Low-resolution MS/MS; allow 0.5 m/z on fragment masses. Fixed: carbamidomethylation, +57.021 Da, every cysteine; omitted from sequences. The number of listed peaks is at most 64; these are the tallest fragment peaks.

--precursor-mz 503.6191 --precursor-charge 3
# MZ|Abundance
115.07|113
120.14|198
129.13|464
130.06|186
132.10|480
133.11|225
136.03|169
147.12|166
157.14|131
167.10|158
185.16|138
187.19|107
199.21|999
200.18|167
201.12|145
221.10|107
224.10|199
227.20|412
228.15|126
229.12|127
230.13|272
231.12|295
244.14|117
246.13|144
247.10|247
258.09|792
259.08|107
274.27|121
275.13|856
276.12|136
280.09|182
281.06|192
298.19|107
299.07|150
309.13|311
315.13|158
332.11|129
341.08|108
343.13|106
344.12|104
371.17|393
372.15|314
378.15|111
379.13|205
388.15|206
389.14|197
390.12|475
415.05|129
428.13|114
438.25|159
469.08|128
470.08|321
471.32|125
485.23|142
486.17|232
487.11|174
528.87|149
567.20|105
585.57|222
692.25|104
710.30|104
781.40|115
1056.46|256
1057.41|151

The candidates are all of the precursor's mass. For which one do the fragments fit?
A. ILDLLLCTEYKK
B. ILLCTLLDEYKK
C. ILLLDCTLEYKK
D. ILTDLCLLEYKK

Option C: ILLLDCTLEYKK.

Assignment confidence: very strong
Fragment annotation: 129.13 (y1-H2O) | 136.03 (imm(Y)) | 147.12 (y1) | 199.21 (a2) | 227.20 (b2) | 275.13 (y2) | 438.25 (y3) | 528.87 (y8²⁺) | 567.20 (y4) | 585.57 (y9²⁺) | 781.40 (y6) | 1056.46 (y8) | 1057.41 (y8+i)